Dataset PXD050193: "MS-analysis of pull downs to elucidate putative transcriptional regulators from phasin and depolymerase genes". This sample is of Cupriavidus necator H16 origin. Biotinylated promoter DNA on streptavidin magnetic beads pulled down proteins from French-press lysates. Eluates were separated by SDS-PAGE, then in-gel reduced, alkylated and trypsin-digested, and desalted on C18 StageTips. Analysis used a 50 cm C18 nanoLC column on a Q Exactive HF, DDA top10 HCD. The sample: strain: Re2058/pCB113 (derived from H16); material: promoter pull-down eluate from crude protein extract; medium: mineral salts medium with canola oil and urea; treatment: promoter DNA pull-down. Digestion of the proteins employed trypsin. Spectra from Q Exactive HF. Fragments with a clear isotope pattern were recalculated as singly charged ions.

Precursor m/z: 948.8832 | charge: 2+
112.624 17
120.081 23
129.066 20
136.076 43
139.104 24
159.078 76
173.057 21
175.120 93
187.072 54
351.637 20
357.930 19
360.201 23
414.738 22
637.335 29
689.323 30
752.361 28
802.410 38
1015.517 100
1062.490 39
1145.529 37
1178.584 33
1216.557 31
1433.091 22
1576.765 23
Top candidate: DAGDEEAM(+15.99)YFDADYIR, probability 90%
Modifications: oxidation on M8 | Formula: C81H113N19O32S | Calculated monoisotopic mass: 1895.7520 Da | Backbone bonds with an ion: 5 of 15 | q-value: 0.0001 | Neutral mass: 1895.752 Da | Residues whose order the peaks leave open: D1-A2, G3-M8, Y9-F10, A12-I15
Ion assignments:
120.081: immonium F
129.066: internal-AG
136.076: immonium Y
159.078: a2
173.057: internal-GD
175.120: y1
187.072: b2
637.335: y5
752.361: y6
1062.490: y8
1145.529: y9-CH4SO